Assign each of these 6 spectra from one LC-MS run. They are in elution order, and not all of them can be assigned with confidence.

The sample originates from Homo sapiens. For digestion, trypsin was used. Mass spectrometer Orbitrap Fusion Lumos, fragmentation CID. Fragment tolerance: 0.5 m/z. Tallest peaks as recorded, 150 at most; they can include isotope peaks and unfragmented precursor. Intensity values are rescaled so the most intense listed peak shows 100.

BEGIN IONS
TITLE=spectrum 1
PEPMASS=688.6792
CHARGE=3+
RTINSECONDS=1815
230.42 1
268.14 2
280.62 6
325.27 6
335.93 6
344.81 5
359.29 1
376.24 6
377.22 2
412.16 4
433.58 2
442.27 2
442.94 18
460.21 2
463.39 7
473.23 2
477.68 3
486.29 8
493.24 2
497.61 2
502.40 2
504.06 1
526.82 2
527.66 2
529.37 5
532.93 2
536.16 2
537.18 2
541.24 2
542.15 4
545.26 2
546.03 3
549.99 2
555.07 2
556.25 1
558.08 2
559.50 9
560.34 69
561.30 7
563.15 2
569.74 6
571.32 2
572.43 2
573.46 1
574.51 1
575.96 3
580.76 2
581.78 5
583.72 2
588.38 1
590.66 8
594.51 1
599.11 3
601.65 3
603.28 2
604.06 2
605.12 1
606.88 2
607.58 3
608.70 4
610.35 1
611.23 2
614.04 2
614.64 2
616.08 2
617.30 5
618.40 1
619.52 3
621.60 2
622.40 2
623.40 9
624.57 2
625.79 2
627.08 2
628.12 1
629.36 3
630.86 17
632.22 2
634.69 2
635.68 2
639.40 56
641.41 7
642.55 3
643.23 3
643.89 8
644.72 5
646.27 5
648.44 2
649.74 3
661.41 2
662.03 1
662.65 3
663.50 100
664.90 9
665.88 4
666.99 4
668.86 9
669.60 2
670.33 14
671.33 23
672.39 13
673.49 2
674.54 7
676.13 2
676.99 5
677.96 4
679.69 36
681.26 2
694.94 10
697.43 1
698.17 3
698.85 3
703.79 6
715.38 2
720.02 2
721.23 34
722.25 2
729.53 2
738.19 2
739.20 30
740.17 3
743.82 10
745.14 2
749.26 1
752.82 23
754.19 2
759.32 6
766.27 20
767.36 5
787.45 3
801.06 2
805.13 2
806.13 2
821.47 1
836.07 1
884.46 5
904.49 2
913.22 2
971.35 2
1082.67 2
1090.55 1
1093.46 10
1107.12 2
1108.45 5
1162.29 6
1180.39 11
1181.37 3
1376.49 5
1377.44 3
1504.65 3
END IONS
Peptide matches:
1) [+229.1629]-GSS[+79.9663]PTPPC[+57.0215]SPVQPSK[+229.1629] [moderate]
2) [+229.1629]-GS[+79.9663]SPTPPC[+57.0215]SPVQPSK[+229.1629] [very low]
Source protein: Double-stranded RNA-binding protein Staufen homolog 2 (STAU2, Q9NUL3)
Organism: Homo sapiens
Peaks accounted for, taking the likeliest candidate: y1 376.24; y1 M+1 377.22; y6^2+ 442.94; y2 463.39; y7^2+ 486.29; b3 541.24; y3 560.34; y3 M+1 561.30; b10^2+ 639.40; b5-H3PO4 641.41; b5-H3PO4 M+1 642.55; y10^2+ 663.50; y4-H2O 670.33; y4-NH3 671.33; y4-NH3 M+1 672.39; b11-H2O^2+ 679.69; b12-H3PO4^2+ 703.79; b5-H2O 721.23; b5-H2O M+1 722.25; b5 739.20; b5 M+1 740.17; b12-H2O^2+ 743.82; b12^2+ or b13-H3PO4^2+ 752.82; y5 787.45; y6 884.46; b8 1093.46; b9 1180.39; b9 M+1 1181.37; b11 1376.49; b11 M+1 1377.44; b12 1504.65

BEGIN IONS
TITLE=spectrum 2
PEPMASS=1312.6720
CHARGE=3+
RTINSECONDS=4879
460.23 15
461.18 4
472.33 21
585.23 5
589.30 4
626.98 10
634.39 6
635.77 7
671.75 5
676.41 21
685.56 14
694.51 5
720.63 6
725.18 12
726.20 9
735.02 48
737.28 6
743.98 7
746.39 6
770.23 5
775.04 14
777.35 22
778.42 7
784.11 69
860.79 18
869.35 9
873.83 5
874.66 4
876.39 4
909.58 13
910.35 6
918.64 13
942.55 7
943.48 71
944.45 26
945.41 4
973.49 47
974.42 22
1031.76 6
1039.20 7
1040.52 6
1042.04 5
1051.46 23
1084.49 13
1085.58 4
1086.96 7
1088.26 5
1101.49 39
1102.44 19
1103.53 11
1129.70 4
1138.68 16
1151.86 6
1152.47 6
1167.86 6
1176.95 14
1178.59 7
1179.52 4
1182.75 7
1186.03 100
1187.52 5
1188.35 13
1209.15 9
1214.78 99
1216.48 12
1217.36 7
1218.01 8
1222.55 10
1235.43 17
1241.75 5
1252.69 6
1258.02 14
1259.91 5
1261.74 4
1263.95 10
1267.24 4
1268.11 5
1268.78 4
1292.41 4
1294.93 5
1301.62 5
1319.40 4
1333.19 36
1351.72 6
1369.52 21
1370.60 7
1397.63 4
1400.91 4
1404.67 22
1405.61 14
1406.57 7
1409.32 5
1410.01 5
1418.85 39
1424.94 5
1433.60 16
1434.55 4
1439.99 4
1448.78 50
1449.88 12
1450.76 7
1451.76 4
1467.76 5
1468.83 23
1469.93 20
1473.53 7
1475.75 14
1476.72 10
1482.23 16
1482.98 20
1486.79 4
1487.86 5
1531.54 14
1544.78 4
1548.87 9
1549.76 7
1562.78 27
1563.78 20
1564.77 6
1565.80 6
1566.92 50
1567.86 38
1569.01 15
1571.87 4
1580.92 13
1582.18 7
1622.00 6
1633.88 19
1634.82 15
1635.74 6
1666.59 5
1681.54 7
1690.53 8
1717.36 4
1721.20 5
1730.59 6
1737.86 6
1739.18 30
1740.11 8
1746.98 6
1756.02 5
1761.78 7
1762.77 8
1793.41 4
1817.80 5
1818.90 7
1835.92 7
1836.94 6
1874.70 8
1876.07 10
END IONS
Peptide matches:
1) [+229.1629]-S[+79.9663]SVK[+229.1629]TPETVVPTAPELQASASTDQPVTSEPTSR [low]
2) [+229.1629]-SSVK[+229.1629]T[+79.9663]PETVVPTAPELQASASTDQPVTSEPTSR [very low]
3) [+229.1629]-SS[+79.9663]VK[+229.1629]TPETVVPTAPELQASASTDQPVTSEPTSR [very low]
Source protein: Mediator of DNA damage checkpoint protein 1 (MDC1, Q14676)
Organism: Homo sapiens
Peaks accounted for, taking the likeliest candidate: y4 460.23; y4 M+1 461.18; b5-H3PO4^2+ 472.33; y5 589.30; y6 676.41; b9-H3PO4^2+ 685.56; y7 777.35; y7 M+1 778.42; b10^2+ 784.11; y8 876.39; y9 973.49; y9 M+1 974.42; b16-H3PO4^2+ 1039.20; y20^2+ 1051.46; y10-NH3 1084.49; y10-NH3 M+1 1085.58; b16^2+ 1088.26; y10 1101.49; y10 M+1 1102.44; b6 1138.68; y23^2+ 1186.03; y11 1216.48; y11 M+1 1217.36; b20-H3PO4^2+ 1218.01; y24^2+ 1235.43; b23-H3PO4^2+ 1369.52; y13 1404.67; y13 M+1 1405.61; b24-H3PO4^2+ 1433.60; b9 1467.76; b10-H3PO4 1468.83; b10-H3PO4 M+1 1469.93; y14 1475.75; y14 M+1 1476.72; b24^2+ 1482.23; b26-H3PO4^2+ 1531.54; b10-H2O 1548.87; b10-H2O M+1 1549.76; y15 1562.78; y15 M+1 1563.78; b10 1566.92; b10 M+1 1567.86; y16 1633.88; y16 M+1 1634.82; b29^2+ 1739.18; b12-H2O 1746.98; y17 1761.78; y17 M+1 1762.77; b13 1835.92; b13 M+1 1836.94

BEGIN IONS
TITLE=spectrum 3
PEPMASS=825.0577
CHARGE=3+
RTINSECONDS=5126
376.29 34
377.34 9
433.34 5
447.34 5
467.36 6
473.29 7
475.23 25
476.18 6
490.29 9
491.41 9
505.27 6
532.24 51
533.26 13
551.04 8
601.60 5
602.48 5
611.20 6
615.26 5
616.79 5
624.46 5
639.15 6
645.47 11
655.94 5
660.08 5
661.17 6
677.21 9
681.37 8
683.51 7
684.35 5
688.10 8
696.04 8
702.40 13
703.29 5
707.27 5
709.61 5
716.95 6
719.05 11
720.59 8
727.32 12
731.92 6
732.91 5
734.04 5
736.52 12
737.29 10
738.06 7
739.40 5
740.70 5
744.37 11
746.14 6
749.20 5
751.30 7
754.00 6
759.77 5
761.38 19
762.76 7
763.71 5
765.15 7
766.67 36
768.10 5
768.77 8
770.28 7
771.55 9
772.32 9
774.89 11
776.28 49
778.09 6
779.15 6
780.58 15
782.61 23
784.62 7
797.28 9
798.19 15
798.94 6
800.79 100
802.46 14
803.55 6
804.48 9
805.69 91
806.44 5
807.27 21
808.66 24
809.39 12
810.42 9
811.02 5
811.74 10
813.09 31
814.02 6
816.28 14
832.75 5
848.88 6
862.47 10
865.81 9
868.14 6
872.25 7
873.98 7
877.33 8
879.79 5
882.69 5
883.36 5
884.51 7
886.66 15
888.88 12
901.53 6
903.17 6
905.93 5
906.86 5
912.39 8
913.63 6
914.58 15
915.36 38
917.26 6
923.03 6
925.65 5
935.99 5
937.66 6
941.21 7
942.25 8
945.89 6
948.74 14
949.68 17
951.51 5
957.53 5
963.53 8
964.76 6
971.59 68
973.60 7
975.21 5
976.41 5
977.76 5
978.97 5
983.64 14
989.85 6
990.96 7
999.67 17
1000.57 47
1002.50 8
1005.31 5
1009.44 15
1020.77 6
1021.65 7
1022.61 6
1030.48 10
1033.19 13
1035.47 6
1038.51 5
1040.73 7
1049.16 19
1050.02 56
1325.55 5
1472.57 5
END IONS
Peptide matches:
1) [+229.1629]-TGYES[+79.9663]GEYEM[+15.9949]LGEGLGVK[+229.1629] [low]
2) [+229.1629]-T[+79.9663]GYESGEYEM[+15.9949]LGEGLGVK[+229.1629] [low]
Source protein: Dynactin subunit 2 (DCTN2, Q13561)
Organism: Homo sapiens
Peaks accounted for, taking the likeliest candidate: y1 376.29; y1 M+1 377.34; y2 475.23; y2 M+1 476.18; y3 532.24; y4 645.47; y5 702.40; y5 M+1 703.29; b11-H3PO4^2+ 744.37; b5-H3PO4 749.20; y12-H2O^2+ 776.28; b14-H3PO4^2+ 865.81; b13^2+ 886.66; b15^2+ 971.59; b7 1033.19; b9 1325.55; b10 1472.57

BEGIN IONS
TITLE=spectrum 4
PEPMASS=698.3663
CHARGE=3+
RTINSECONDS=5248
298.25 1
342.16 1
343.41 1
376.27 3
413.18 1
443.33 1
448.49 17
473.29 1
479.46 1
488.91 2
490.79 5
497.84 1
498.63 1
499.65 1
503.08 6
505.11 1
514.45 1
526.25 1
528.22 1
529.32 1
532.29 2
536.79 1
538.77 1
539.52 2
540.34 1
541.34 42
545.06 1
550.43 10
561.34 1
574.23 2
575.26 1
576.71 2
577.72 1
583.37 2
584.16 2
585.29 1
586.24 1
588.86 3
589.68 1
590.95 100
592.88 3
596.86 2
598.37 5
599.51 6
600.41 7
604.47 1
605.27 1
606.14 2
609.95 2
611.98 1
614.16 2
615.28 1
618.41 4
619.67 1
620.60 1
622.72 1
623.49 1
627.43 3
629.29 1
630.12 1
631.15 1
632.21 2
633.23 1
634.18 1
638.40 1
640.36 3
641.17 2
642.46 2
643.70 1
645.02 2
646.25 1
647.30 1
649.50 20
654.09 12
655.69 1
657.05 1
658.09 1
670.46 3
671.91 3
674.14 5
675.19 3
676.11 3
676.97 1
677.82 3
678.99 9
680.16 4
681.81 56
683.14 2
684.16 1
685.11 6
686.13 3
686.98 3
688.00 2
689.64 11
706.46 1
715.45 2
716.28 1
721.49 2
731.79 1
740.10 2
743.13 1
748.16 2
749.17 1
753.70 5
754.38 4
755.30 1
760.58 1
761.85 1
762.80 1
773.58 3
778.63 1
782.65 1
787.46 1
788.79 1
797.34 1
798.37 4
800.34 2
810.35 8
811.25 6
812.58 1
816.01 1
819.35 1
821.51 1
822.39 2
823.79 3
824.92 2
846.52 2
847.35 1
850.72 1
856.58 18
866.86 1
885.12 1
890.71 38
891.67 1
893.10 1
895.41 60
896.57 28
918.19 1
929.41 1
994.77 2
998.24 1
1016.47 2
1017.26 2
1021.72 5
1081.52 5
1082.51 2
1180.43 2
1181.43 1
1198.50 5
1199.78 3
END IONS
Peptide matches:
1) [+229.1629]-SDSQAS[+79.9663]LTVPLSPQVVR [high]
Molecular formula: C84[13C]4H151N23[15N]O32P
Matched intensity: 39%
Backbone bonds with an ion: 4 of 16
Source protein: Guanine nucleotide exchange protein SMCR8 (SMCR8, Q8TEV9)
Organism: Homo sapiens
Peaks accounted for: y8^2+ 448.49; b8-H2O^2+ 541.34; b8^2+ 550.43; b9-H2O^2+ 590.95; y5 598.37; y7 798.37; y8 895.41; y8 M+1 896.57; b9-H2O 1180.43; b9-H2O M+1 1181.43; b9 1198.50

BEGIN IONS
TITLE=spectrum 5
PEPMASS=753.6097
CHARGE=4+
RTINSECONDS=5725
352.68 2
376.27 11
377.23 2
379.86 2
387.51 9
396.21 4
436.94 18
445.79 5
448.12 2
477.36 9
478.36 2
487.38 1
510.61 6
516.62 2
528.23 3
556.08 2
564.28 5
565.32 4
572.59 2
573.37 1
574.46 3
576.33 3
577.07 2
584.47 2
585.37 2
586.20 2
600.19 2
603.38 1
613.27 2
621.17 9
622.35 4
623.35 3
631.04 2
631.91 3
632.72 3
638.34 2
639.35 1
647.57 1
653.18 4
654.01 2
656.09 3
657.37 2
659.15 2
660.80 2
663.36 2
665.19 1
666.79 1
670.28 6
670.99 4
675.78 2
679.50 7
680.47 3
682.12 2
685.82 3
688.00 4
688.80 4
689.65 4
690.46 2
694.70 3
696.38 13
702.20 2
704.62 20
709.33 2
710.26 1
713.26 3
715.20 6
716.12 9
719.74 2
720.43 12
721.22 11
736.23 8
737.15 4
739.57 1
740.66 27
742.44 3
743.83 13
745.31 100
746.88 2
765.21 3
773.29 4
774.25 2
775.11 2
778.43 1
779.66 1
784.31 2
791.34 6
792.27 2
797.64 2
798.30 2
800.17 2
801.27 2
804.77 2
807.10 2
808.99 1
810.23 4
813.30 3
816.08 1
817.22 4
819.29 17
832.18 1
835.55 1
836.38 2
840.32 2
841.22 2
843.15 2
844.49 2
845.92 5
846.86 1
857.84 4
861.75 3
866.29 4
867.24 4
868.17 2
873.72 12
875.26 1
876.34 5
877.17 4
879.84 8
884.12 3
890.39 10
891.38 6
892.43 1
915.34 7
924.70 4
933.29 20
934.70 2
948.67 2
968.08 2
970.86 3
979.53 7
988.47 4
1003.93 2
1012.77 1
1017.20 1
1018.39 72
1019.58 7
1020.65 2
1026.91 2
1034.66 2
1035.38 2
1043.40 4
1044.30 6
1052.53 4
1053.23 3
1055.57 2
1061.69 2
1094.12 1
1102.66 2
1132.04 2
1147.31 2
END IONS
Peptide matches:
1) [+229.1629]-AFQQSVEQDNLFDIS[+79.9663]TEEGSTK[+229.1629] [low]
2) [+229.1629]-AFQQSVEQDNLFDIST[+79.9663]EEGSTK[+229.1629] [low]
Source protein: Protein RRP5 homolog (PDCD11, Q14690)
Organism: Homo sapiens
Peaks accounted for, taking the likeliest candidate: y1 376.27; y1 M+1 377.23; y2 477.36; y2 M+1 478.36; b3 576.33; y4 621.17; y4 M+1 622.35; b4 704.62; b11^2+ 745.31; b12^2+ 819.29; b6 890.39; b6 M+1 891.38; b14^2+ or y14^2+ 933.29; b16-H3PO4^2+ 1018.39

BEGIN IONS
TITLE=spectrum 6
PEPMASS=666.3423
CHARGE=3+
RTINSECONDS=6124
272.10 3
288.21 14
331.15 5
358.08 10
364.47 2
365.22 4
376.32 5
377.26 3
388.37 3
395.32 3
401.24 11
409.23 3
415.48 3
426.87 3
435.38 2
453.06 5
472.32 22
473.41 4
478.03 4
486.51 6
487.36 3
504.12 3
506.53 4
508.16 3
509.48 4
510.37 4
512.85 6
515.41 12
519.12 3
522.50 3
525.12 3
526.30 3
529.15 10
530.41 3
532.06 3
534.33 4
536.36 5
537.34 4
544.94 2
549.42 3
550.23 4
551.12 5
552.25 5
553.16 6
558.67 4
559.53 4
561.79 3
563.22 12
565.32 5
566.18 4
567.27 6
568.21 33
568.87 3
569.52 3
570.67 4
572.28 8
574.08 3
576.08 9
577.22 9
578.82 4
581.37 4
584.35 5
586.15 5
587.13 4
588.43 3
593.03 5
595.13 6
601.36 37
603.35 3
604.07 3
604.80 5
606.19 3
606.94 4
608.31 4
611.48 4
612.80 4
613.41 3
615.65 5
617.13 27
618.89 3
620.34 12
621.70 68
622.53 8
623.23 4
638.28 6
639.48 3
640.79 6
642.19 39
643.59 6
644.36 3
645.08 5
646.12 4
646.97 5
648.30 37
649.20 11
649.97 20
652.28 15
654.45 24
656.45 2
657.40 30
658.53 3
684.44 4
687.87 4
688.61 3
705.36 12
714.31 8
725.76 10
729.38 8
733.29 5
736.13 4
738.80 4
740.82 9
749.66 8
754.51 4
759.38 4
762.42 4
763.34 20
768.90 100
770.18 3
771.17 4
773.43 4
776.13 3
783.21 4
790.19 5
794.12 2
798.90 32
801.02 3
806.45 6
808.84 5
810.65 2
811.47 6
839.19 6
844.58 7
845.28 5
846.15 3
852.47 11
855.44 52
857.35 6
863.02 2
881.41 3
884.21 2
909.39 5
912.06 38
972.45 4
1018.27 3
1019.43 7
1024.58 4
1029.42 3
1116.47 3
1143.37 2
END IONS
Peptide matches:
1) [+229.1629]-EGLISQDGSS[+79.9663]LEALLR [moderate]
2) [+229.1629]-EGLISQDGS[+79.9663]SLEALLR [very low]
Source protein: Zinc finger protein ubi-d4 (DPF2, Q92785)
Organism: Homo sapiens
Peaks accounted for, taking the likeliest candidate: y2 288.21; y3 401.24; y4 472.32; y4 M+1 473.41; b8^2+ 515.41; y5 601.36; b10^2+ 642.19; b11-H3PO4^2+ 649.97; b5 729.38; b12^2+ 763.34; b13^2+ 798.90; b14^2+ 855.44; y7 881.41; b15^2+ 912.06